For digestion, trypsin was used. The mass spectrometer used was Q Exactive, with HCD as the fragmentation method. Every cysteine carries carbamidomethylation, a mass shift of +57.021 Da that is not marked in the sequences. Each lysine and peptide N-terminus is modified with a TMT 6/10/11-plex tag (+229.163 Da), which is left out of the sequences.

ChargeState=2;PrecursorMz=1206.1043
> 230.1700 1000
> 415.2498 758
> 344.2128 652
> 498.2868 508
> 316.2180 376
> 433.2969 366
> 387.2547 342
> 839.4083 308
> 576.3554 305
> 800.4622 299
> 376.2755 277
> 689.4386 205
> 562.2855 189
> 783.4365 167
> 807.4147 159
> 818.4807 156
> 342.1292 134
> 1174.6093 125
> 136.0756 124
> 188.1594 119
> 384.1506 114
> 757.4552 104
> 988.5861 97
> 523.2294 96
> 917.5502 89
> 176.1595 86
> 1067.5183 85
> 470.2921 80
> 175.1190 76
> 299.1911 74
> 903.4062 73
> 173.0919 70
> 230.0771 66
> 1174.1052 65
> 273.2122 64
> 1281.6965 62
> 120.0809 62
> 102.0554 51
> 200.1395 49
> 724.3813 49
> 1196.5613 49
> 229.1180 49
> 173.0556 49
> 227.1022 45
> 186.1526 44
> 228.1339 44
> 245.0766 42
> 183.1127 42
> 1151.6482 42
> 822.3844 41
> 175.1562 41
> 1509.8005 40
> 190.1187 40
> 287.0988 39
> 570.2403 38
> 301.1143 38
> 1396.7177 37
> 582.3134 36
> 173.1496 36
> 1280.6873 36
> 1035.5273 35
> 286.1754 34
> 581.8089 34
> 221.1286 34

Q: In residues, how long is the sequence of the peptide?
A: Residue count: 17.

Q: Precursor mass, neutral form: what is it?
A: Applying (m/z − 1.00728) × 2 yields 2410.194 Da.

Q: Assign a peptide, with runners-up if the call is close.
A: NAM[+15.9949]PEDIDEYAVEIE[+14.0157]GK
Match probability: 90%
Close rivals: n/a

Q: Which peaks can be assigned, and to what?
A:
- y1, 376.28
- y2, 433.30
- y3, 576.36
- y4, 689.44
- y5, 818.48
- y6, 917.55
- y7, 988.59
- y8, 1151.65
- y9, 1280.69
- b1, 344.21
- b2, 415.25
- b3, 562.29
- b6, 903.41
- b3-CH4SO, 498.29
- b5-CH4SO, 724.38
- b6-CH4SO, 839.41
- b8-CH4SO, 1067.52
- b9-CH4SO, 1196.56
- a1, 316.22
- a2, 387.25
- precursor-CH4SO^2, 1174.11
- int PE, 227.10
- int DI, 229.12
- int ED, 245.08
- int PED, 342.13
- int PEDID, 570.24
- immonium E, 102.06
- immonium Y, 136.08
- intact tag, 230.17
- precursor-CH4SO^2+i, 1174.61

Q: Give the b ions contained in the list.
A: b1, b2, b3 and b6.